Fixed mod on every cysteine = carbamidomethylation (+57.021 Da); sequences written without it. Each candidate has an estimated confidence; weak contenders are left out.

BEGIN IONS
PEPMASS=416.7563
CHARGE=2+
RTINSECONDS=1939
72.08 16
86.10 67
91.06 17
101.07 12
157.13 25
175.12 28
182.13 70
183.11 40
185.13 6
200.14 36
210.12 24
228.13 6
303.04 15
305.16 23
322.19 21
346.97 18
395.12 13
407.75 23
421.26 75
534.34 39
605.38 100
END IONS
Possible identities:
1. QVAIVFR (99%)
Chemical formula: C39H65N11O9
Calculated monoisotopic mass: 831.4967 Da
Bond coverage: 5 of 6
Protein match: Transcription factor p65 (RELA, Q04206)
Order not shown by the fragments: Q1-V2
Ion assignments: 605.38 is y5, 421.26 is y3, 86.10 is Imm-L/I, 534.34 is y4, 200.14 is a2, 175.12 is y1, 157.13 is int(AI-28), 210.12 is b2-18, 407.75 is prec-18(2+), 305.16 is y2-17, 322.19 is y2, 72.08 is Imm-V, 101.07 is a1, 228.13 is b2, 185.13 is int(AI)

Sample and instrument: Origin (species): Homo sapiens. The sample: strain: U2OS; material: cells; genotype: stable HA-RelA expression; treatment: etoposide; dose: 50 µM; time: 120 min; medium: DMEM with 10% FBS; extract: anti-HA RelA immunoprecipitation, TiO2 phosphopeptide enrichment. Enzyme used for proteolysis: trypsin. The mass spectrometer used was Q Exactive HF, with HCD as the fragmentation method.